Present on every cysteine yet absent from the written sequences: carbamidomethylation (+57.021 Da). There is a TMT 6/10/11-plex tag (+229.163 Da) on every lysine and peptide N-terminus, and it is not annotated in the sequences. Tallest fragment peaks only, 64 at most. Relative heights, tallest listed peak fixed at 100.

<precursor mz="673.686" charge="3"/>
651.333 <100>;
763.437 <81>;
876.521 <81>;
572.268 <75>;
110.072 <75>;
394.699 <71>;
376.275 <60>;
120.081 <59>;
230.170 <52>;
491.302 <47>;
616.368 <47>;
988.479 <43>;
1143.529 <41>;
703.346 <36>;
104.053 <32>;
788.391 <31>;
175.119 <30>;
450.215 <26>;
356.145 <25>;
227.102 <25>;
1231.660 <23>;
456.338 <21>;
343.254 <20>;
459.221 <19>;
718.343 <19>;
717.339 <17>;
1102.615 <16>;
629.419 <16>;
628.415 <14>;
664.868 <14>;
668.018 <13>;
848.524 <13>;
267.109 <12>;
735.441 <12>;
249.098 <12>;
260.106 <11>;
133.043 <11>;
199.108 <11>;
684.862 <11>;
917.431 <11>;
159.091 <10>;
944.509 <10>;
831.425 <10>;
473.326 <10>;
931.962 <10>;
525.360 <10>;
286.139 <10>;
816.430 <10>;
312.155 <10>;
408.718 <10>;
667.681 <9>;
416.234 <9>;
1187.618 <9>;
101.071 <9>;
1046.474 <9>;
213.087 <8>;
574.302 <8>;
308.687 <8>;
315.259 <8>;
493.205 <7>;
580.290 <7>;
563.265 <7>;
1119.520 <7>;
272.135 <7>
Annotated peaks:
376.275 → y1 +K
491.302 → y2 +D
651.333 → y3 +C
788.391 → y4 +H
394.699 → y4^2
917.431 → y5 +E
459.221 → y5^2
1046.474 → y6 +E
1143.529 → y7 +P
572.268 → y7^2
343.254 → b1 +L
456.338 → b2 +L
616.368 → b3 +C
763.437 → b4 +F
876.521 → b5 +L
1102.615 → b7 +PE
1231.660 → b8 +E
684.862 → b9^2 +H
450.215 → y5-18^2
563.265 → y7-18^2
315.259 → a1
735.441 → a4
848.524 → a5
667.681 → precursor-18^3
199.108 → internal PE-28
227.102 → internal PE
249.098 → internal EH-18
267.109 → internal EH
356.145 → internal PEE
493.205 → internal PEEH
110.072 → imm. H
120.081 → imm. F
133.043 → imm. C(cam)
230.170 → intact tag
668.018 → precursor-18^3+i
ID: LLCFLPEEHCDK (confident, 99%)
PTMs: only the fixed ones
Elemental formula: C84[13C]8H145N19[15N]2O25S2
Intensity explained: 74%
Backbone bonds with an ion: 11 of 11
Organism: Oceanidesulfovibrio marinus
Precursor neutral mass: 2018.036 Da
Order taken from the database: none

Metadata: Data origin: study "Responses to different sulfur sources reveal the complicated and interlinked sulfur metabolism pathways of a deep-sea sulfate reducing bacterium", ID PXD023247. Taxonomy: Oceanidesulfovibrio marinus. Conditions of this sample: run type: fraction series; strain: CS1; material: cells. Digested with trypsin. Note that the data were acquired on Q Exactive Plus with HCD fragmentation.